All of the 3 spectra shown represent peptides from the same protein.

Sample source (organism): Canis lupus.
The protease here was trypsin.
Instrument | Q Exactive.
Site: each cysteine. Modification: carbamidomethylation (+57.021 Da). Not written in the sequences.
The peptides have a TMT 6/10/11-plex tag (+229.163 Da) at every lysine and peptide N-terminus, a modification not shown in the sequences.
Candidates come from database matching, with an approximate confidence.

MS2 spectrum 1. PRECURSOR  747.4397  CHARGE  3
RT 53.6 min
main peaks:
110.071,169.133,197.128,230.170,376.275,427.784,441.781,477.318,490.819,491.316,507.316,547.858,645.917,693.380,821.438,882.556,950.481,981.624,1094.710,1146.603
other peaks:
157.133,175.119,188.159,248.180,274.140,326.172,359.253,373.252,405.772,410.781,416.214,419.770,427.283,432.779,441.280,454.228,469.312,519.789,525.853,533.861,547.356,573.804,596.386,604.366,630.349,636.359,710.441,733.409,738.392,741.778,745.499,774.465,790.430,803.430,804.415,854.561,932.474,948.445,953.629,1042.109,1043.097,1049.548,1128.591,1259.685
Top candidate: KGTHVLPVEQGEMK, 99%
Assignments:
110.071  H immonium
169.133  int(PV-28)
197.128  int(PV)
230.170  cleaved tag
326.172  int(PVE)
359.253  y1-17
373.252  b3(2+)
376.275  y1
432.779  b4-18(2+)
441.781  b4(2+)
454.228  int(PVEQ)
491.316  b5(2+)
507.316  y2
547.858  b6(2+)
573.804  y8(2+)
596.386  b7(2+)
630.349  y9(2+)
636.359  y3
645.917  b8(2+)
693.380  y4
710.441  b9(2+)
745.499  b3
774.465  b10(2+)
803.430  y5-18
804.415  y5-17
821.438  y5
854.561  a4
882.556  b4
932.474  y6-18
950.481  y6
953.629  a5
981.624  b5
1049.548  y7
1094.710  b6
1128.591  y8-18
1146.603  y8
1259.685  y9

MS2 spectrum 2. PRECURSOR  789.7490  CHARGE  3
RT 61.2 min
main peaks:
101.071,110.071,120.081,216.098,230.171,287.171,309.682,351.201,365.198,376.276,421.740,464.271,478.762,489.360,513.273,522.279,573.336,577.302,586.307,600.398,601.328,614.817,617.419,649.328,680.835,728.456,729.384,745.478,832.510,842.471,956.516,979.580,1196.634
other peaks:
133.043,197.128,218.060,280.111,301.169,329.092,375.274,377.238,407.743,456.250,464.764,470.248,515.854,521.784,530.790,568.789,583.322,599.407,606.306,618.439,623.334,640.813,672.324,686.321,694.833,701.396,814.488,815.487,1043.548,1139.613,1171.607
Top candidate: FSHQLNSQGCFSQQIK, 99%
Assignments:
101.071  Q immonium
110.071  H immonium
120.081  F immonium
133.043  C(cam) immonium
216.098  int(SQ)
218.060  int(GC)
230.171  cleaved tag
301.169  b3(2+)
365.198  b4(2+)
376.276  y1
377.238  b1
421.740  b5(2+)
464.271  b2
470.248  b6-17(2+)
478.762  b6(2+)
489.360  y2
513.273  b7-18(2+)
522.279  b7(2+)
573.336  a3
577.302  b8-18(2+)
583.322  b3-18
586.307  b8(2+)
599.407  y3-18
600.398  y3-17
601.328  b3
606.306  b9-17(2+)
614.817  b9(2+)
617.419  y3
686.321  b10-17(2+)
694.833  b10(2+)
701.396  a4
728.456  y4-17
729.384  b4
745.478  y4
815.487  y5-17
832.510  y5
842.471  b5
956.516  b6
979.580  y6
1043.548  b7
1139.613  y7
1171.607  b8
1196.634  y8

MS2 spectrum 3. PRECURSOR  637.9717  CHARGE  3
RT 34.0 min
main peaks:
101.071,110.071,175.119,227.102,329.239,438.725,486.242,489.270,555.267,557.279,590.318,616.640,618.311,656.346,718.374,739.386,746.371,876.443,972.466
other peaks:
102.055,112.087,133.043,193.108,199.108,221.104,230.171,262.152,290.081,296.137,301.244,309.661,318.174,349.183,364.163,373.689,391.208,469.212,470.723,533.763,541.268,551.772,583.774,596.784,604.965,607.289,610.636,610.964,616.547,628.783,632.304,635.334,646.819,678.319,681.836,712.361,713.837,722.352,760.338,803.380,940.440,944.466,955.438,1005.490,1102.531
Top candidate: VCEQPEHM(+15.99)VAHSSR, 99%
Assignments:
101.071  Q immonium
102.055  E immonium
110.071  H immonium
112.087  R-17 immonium
133.043  C(cam) immonium
175.119  y1
199.108  int(PE-28)
227.102  int(PE)
230.171  cleaved tag
262.152  y2
290.081  int(CE)
296.137  int(AHS)
301.244  a1
329.239  b1
349.183  y3
364.163  int(PEH)
438.725  y8-64(2+)
469.212  y4-17
470.723  y8(2+)
486.242  y4
489.270  b2
551.772  y10-64(2+)
555.267  b7(2+)
557.279  y5
583.774  y10(2+)
590.318  a3
616.640  precursor-64(3+)
618.311  b3
628.783  b8(2+)
656.346  y6
678.319  b9(2+)
713.837  b10(2+)
718.374  a4
739.386  y7-64
746.371  b4
803.380  y7
876.443  y8-64
940.440  y8
944.466  a6
955.438  b6-17
972.466  b6
1005.490  y9-64

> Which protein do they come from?
Alpha-2-macroglobulin (A2M, A0A8C0PDB0).

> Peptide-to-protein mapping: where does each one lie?
FSHQLNSQGCFSQQIK (290-305), KGTHVLPVEQGEMK (508-521), VCEQPEHMVAHSSR (690-703).

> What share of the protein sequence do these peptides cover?
Of the 1475 residues in the protein, the peptides cover 44, or 3%.